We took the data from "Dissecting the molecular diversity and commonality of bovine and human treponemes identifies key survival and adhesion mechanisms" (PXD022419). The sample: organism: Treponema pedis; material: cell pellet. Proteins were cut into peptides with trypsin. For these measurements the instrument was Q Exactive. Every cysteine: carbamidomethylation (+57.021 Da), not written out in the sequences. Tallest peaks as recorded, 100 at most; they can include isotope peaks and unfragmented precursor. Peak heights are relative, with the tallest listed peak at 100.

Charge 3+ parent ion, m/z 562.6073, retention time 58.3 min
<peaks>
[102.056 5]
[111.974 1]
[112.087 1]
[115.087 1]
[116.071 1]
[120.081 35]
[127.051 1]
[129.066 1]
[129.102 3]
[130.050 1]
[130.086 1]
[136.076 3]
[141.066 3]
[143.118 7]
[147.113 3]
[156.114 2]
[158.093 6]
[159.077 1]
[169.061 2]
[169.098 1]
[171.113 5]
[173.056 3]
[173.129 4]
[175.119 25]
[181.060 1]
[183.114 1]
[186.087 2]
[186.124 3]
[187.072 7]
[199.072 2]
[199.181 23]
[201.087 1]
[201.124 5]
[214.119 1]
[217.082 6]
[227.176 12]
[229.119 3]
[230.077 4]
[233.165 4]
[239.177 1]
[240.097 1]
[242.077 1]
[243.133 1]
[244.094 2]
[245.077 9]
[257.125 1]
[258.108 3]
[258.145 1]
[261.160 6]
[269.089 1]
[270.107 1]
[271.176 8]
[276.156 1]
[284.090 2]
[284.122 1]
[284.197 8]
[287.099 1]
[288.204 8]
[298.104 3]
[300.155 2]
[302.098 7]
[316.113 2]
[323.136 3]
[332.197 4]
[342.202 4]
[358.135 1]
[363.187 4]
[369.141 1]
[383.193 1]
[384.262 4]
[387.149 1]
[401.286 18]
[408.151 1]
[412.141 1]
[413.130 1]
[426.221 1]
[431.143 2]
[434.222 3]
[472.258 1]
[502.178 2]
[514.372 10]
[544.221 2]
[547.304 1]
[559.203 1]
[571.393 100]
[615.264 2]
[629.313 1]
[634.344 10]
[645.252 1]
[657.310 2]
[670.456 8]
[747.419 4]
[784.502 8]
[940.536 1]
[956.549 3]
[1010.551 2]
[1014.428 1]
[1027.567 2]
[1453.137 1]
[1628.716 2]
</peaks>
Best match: NAASEGDFFISLASEK, 99%
Mods: none
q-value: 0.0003
Fragment ions: 147.113 y1, 276.156 y2, 363.187 y3, 434.222 y4, 547.304 y5, 634.344 y6, 747.419 y7, 186.087 b2, 257.125 b3, 645.252 b7, 129.102 y1-H2O, 130.086 y1-NH3, 258.145 y2-H2O, 169.061 b2-NH3, 240.097 b3-NH3, 158.093 a2, 102.056 Imm-E, 120.081 Imm-F
Further peaks fit a co-eluting peptide: LLDEGEAGDNVGLLLR, charge 3, m/z 561.97; its peaks: 175.119 y1, 227.176 b2, 288.204 y2, 342.202 b3, 401.286 y3, 514.372 y4, 571.393 y5, 657.310 b6, 670.456 y6, 784.502 y7, 956.549 y9